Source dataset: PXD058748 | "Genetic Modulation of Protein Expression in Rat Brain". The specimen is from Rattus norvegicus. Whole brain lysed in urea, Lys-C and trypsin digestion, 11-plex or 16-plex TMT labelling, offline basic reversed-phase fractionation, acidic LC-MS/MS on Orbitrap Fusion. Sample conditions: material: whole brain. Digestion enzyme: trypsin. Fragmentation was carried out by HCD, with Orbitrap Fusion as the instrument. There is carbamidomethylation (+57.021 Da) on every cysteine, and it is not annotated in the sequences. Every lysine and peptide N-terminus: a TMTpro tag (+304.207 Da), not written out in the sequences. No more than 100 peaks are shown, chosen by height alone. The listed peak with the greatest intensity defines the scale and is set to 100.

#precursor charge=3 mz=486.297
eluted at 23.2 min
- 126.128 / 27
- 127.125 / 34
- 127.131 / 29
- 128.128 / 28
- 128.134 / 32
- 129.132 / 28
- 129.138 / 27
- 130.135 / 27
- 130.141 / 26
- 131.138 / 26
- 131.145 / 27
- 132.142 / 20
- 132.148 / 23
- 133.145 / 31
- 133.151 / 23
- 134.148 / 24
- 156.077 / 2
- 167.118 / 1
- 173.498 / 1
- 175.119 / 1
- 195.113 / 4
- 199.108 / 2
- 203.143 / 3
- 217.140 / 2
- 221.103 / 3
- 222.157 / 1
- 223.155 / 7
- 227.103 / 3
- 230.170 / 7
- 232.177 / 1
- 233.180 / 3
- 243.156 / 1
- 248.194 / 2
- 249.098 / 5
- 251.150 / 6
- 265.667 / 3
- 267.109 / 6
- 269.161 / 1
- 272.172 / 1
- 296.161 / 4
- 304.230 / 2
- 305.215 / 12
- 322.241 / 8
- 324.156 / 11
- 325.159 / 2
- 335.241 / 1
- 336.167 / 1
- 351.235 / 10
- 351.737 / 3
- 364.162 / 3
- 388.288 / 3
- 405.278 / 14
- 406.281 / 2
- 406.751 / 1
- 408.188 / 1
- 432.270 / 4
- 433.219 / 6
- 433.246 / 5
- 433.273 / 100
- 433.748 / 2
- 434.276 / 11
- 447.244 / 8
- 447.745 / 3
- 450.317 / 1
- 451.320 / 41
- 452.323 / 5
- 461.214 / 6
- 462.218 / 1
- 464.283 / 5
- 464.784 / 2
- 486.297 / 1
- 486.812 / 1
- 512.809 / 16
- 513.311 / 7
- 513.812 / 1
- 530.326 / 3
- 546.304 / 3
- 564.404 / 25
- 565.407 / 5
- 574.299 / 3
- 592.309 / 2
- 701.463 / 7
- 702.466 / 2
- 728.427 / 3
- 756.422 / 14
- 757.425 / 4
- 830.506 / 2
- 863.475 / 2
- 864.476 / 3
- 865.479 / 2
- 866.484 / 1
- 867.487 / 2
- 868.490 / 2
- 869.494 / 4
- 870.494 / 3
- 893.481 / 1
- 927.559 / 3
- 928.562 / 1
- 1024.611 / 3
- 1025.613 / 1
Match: QPPEHLK, 99%
PTMs: only the fixed ones
Bonds covered: 6 of 6
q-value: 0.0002
Organism: Rattus norvegicus
Measured neutral mass: 1455.869 Da
Peak identities: y1 = 451.320, y2 = 564.404, y3 = 701.463, y3 2+ = 351.235, y4 = 830.506, y5 = 927.559, y5 2+ = 464.283, y6 = 1024.611, y6 2+ = 512.809, b1 = 433.273, b2 = 530.326, b4 = 756.422, b5 = 893.481, b5 2+ = 447.244, y4-H2O 2+ = 406.751, a1 = 405.278, a4 = 728.427, a5 = 865.479, parent 3+ = 486.297, internal PP-CO = 167.118, internal PP = 195.113, internal PE-CO = 199.108, internal HL-CO = 223.155, internal PE = 227.103, internal EH-H2O = 249.098, internal HL = 251.150, internal EH = 267.109, internal PPE = 324.156, internal PEH = 364.162, internal PPEH = 461.214, internal PPEHL = 574.299, intact tag = 305.215, reporter ion = 126.128, reporter ion = 127.125, reporter ion = 127.131, reporter ion = 128.128, reporter ion = 128.134, reporter ion = 129.132, reporter ion = 129.138, reporter ion = 130.135, reporter ion = 130.141, reporter ion = 131.138, reporter ion = 131.145, reporter ion = 132.142, reporter ion = 132.148, reporter ion = 133.145, reporter ion = 133.151, reporter ion = 134.148, internal PPE 13C = 325.159, y3 2+ 13C = 351.737, a1 13C = 406.281, b1 13C = 434.276, b5 2+ 13C = 447.745, y1 13C = 452.323, internal PPEH 13C = 462.218, y5 2+ 13C = 464.784, y6 2+ 13C = 513.311, y6 2+ 13C2 = 513.812, y2 13C = 565.407, y3 13C = 702.466, b4 13C = 757.425, a5 13C = 866.484, y5 13C = 928.562, y6 13C = 1025.613